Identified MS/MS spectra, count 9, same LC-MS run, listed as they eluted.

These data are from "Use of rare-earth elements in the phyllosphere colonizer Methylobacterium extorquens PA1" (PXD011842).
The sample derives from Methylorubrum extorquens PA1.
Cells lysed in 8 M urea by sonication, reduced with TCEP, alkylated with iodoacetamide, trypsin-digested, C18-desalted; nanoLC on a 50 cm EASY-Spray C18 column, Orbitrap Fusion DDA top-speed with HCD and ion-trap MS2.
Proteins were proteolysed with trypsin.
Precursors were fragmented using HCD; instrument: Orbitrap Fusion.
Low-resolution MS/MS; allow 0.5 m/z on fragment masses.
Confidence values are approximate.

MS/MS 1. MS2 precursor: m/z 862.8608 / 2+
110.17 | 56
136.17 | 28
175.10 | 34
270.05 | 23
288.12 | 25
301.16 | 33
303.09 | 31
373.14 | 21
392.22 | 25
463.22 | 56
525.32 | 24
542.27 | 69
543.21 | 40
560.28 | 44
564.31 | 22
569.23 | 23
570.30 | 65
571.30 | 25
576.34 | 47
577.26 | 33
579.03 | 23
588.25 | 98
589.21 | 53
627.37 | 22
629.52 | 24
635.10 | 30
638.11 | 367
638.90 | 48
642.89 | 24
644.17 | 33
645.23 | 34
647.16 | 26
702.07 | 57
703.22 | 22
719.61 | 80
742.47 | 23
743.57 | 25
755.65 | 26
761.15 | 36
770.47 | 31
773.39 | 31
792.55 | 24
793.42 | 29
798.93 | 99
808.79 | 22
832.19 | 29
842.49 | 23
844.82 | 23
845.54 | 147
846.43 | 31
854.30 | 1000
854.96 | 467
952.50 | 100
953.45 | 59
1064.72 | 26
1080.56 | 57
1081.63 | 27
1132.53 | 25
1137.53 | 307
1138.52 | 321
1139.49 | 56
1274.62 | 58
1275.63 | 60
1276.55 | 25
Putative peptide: EGTYHGQC[Carbamidomethyl]SELC[Carbamidomethyl]GAR (confidence 0.99)
Bond coverage: 10 of 14 | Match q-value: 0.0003
Annotated peaks: {"110.17": "H immonium", "136.17": "Y immonium", "175.10": "y1", "288.12": "b3", "303.09": "y3", "463.22": "y4", "560.28": "a5", "570.30": "b5-H2O", "576.34": "y5", "588.25": "b5", "627.37": "b6-H2O", "638.11": "y11 2+", "645.23": "b6", "773.39": "b7", "792.55": "y7", "854.30": "prec-H2O 2+", "952.50": "y8", "953.45": "y8 iso1", "1080.56": "y9", "1081.63": "y9 iso1", "1132.53": "b10-NH3", "1137.53": "y10", "1274.62": "y11"}

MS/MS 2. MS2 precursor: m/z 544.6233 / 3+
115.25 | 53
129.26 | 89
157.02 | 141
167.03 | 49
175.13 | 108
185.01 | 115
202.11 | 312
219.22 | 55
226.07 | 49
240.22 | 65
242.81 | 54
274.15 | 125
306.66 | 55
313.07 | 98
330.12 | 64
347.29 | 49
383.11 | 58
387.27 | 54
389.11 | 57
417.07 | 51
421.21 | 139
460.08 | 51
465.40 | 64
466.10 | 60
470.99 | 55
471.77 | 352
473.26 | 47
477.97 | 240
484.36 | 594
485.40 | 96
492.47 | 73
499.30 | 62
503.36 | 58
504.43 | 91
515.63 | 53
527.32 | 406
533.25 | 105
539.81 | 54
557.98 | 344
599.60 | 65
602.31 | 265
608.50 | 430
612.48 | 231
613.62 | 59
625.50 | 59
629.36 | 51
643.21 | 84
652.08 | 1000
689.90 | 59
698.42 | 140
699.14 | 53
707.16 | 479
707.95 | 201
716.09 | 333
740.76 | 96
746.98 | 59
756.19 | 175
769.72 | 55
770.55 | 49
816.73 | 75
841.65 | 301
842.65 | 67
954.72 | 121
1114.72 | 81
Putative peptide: SNQSTC[Carbamidomethyl]ITQKPLVR (confidence 0.99)
Bond coverage: 12 of 13 | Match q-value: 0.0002
Annotated peaks: {"175.13": "y1", "185.01": "b2-NH3", "202.11": "b2", "242.81": "y4 2+", "274.15": "y2", "313.07": "b3-NH3 or y8-H2O 3+", "330.12": "b3", "387.27": "y3", "417.07": "b4", "421.21": "y7 2+", "477.97": "y8 2+ or y12 3+", "484.36": "y4", "485.40": "y4 iso1", "557.98": "y9 2+", "608.50": "y10 2+", "612.48": "y5", "613.62": "y5 iso1", "643.21": "y11-H2O 2+ or y11-NH3 2+", "652.08": "y11 2+", "707.16": "y12-H2O 2+", "716.09": "y12 2+", "740.76": "y6", "841.65": "y7", "842.65": "y7 iso1", "954.72": "y8", "1114.72": "y9"}

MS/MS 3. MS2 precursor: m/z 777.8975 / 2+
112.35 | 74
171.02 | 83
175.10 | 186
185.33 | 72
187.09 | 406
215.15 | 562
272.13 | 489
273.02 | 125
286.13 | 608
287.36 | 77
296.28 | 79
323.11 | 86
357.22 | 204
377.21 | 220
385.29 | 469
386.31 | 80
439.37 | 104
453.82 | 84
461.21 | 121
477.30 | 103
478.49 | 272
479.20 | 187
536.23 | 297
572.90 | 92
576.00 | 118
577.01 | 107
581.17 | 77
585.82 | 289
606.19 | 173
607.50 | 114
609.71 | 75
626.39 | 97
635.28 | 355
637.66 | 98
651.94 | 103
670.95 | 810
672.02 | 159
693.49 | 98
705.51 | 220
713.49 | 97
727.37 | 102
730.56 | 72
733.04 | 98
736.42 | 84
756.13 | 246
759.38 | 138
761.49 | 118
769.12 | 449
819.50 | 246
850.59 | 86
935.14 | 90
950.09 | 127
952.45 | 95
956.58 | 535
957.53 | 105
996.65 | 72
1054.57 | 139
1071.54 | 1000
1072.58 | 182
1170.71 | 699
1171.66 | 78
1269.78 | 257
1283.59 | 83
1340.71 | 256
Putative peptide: TLAVVDHNVQTSDR (confidence 0.99)
Bond coverage: 11 of 13 | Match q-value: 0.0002
Annotated peaks: {"175.10": "y1", "187.09": "a2", "215.15": "b2", "286.13": "b3", "357.22": "a4", "377.21": "y3", "385.29": "b4", "386.31": "b4 iso1", "461.21": "y4-NH3", "536.23": "y9 2+", "585.82": "y10 2+", "606.19": "y5", "635.28": "y11 2+", "670.95": "y12 2+", "705.51": "y6", "727.37": "y13 2+", "736.42": "b7", "769.12": "prec-H2O 2+", "819.50": "y7", "850.59": "b8", "956.58": "y8", "957.53": "y8 iso1", "1054.57": "y9-NH3", "1071.54": "y9", "1072.58": "y9 iso1", "1170.71": "y10", "1171.66": "y10 iso1", "1269.78": "y11", "1340.71": "y12"}

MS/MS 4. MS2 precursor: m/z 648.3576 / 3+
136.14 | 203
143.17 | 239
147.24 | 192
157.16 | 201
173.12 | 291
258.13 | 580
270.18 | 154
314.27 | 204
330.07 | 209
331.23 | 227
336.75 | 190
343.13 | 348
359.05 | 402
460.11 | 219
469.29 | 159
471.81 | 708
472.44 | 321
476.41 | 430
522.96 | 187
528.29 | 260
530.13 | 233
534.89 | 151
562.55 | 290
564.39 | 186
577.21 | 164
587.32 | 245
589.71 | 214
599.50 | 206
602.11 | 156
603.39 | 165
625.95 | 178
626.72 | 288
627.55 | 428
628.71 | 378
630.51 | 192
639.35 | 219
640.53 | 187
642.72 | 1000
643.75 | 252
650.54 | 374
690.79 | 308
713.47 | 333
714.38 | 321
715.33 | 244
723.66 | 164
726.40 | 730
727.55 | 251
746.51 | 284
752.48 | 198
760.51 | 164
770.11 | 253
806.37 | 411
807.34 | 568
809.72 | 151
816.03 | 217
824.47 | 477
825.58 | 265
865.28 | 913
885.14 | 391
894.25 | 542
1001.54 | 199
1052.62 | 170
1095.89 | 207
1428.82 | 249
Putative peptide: RPAPAAPPQDGALADALRR (confidence 0.90)
Bond coverage: 8 of 18 | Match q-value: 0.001
Annotated peaks: {"258.13": "y4 2+", "314.27": "y2-NH3", "331.23": "y2", "471.81": "y9 2+", "530.13": "b11 2+", "564.39": "b6", "630.51": "y5", "642.72": "prec-H2O 3+", "690.79": "y13 2+", "752.48": "y15-H2O 2+", "807.34": "b17 2+", "885.14": "b18 2+", "894.25": "y18 2+", "1001.54": "b10", "1428.82": "b15"}

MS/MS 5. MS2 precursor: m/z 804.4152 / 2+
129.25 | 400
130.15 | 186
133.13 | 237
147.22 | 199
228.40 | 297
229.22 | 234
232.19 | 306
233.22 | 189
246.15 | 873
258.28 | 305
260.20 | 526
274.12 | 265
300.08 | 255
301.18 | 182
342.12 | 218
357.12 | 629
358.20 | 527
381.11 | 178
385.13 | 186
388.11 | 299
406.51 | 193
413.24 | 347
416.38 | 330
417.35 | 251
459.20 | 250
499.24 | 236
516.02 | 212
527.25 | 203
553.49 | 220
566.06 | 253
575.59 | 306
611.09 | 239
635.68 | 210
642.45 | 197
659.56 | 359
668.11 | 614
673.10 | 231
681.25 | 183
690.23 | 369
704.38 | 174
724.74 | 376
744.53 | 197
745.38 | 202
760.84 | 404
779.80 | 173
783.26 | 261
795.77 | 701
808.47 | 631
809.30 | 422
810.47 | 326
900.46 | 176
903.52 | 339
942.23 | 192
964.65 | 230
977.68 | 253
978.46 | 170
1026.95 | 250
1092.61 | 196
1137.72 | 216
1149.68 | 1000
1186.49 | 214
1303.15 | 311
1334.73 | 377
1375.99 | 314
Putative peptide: C[Carbamidomethyl]INAGGASAFKDGVLK (confidence 0.99)
Bond coverage: 10 of 15 | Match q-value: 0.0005
Annotated peaks: {"133.13": "a1", "147.22": "y1", "246.15": "a2", "260.20": "y2", "274.12": "b2", "388.11": "b3", "416.38": "y4", "459.20": "b4", "499.24": "b5-NH3", "575.59": "y12 2+", "611.09": "y13 2+", "642.45": "y6-NH3", "659.56": "y6", "668.11": "y14 2+", "724.74": "y15 2+", "795.77": "prec-H2O 2+", "964.65": "y9", "1092.61": "y11", "1149.68": "y12", "1334.73": "y14"}

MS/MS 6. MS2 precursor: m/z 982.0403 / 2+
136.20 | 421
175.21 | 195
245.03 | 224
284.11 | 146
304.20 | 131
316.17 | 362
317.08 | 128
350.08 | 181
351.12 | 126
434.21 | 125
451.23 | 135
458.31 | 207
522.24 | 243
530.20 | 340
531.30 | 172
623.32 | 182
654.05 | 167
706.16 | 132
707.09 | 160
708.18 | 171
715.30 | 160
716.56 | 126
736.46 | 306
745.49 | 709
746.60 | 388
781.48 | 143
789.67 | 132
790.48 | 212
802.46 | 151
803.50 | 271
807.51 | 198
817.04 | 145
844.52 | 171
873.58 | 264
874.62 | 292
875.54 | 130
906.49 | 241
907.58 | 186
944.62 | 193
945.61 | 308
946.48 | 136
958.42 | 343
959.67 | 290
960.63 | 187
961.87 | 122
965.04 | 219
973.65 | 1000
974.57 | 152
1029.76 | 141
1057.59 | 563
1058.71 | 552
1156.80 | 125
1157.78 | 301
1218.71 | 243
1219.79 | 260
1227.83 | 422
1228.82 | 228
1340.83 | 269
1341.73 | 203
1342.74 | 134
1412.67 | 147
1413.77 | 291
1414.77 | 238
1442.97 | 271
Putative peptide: AQGQHTLAVVNVPTSTIAR (confidence 0.99)
Bond coverage: 9 of 18 | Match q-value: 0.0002
Annotated peaks: {"175.21": "y1", "522.24": "b5", "623.32": "b6", "736.46": "b7", "745.49": "y7", "746.60": "y7 iso1", "807.51": "b8", "844.52": "y8", "906.49": "b9", "958.42": "y9", "1057.59": "y10", "1156.80": "y11", "1218.71": "b12", "1227.83": "y12", "1228.82": "y12 iso1", "1340.83": "y13", "1341.73": "y13 iso1"}

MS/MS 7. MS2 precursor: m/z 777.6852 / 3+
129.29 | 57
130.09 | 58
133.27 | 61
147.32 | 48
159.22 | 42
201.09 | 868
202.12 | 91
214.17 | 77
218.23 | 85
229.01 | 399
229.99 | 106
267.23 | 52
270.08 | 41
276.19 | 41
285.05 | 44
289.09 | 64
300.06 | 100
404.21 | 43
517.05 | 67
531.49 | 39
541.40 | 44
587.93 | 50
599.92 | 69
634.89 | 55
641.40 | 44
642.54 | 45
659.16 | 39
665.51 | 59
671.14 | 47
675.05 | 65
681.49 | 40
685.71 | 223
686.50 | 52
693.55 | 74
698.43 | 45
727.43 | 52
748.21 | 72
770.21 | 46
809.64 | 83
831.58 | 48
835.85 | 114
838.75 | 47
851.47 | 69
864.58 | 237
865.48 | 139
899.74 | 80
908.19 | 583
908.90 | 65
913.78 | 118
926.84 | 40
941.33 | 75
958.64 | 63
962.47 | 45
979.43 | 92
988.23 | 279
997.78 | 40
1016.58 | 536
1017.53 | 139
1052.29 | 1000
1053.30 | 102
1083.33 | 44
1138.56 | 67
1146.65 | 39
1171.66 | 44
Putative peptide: DIAGC[Carbamidomethyl]SGDWTMGTYREEAIAK (confidence 0.99)
Bond coverage: 10 of 20 | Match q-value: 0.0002
Annotated peaks: {"130.09": "y1-NH3", "201.09": "a2", "218.23": "y2", "229.01": "b2", "300.06": "b3", "517.05": "b5", "634.89": "y11 2+", "685.71": "y12 2+", "835.85": "y14 2+", "864.58": "y15 2+", "908.19": "y16 2+", "979.43": "y8", "988.23": "y17 2+", "1016.58": "y18 2+", "1052.29": "y19 2+"}

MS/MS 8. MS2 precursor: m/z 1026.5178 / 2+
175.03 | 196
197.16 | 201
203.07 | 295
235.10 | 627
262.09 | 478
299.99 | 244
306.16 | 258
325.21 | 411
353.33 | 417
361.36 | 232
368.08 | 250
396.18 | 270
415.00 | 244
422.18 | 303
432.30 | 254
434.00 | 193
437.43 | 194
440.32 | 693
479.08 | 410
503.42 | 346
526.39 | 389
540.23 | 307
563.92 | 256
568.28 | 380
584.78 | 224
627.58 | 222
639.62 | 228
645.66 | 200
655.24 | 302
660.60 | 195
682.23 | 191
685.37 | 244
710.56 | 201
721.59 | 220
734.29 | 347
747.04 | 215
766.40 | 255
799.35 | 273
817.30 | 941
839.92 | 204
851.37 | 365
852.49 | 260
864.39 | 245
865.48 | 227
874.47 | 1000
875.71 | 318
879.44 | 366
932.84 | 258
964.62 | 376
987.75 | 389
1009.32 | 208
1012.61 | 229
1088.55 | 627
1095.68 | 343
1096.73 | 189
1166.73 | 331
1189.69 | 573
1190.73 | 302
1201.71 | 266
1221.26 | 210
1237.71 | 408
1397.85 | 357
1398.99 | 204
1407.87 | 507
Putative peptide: SFANPQGLAAMVVEQGSFAK (confidence 0.99)
Bond coverage: 9 of 19 | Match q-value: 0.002
Annotated peaks: {"235.10": "b2", "306.16": "b3", "685.37": "b7-NH3", "766.40": "y7", "817.30": "y16 2+", "964.62": "y9", "1088.55": "b11", "1095.68": "y10", "1096.73": "y10 iso1", "1166.73": "y11", "1237.71": "y12", "1407.87": "y14"}

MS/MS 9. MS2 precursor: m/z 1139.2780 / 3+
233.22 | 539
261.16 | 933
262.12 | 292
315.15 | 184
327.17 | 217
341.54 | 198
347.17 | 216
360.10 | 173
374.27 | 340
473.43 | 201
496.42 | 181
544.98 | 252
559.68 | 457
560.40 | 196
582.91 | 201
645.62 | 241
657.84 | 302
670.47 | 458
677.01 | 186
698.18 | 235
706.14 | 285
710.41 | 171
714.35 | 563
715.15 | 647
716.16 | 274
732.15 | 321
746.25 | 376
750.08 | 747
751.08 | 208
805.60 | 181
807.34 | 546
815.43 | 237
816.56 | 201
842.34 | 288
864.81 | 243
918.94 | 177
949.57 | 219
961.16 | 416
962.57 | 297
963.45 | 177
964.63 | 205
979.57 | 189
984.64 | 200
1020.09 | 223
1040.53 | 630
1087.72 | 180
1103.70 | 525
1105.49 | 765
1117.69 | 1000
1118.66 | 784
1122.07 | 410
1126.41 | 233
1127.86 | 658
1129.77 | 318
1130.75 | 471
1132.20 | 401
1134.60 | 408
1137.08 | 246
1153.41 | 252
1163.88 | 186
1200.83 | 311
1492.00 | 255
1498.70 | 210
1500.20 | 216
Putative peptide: FIVSPGLTAPLTEAALTSGVPYLPGVATSADIMR (confidence 0.90)
Bond coverage: 6 of 33 | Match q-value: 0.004
Annotated peaks: {"233.22": "a2", "261.16": "b2", "360.10": "b3", "714.35": "b7", "815.43": "b8", "842.34": "b17 2+", "1117.69": "y11", "1118.66": "y11 iso1"}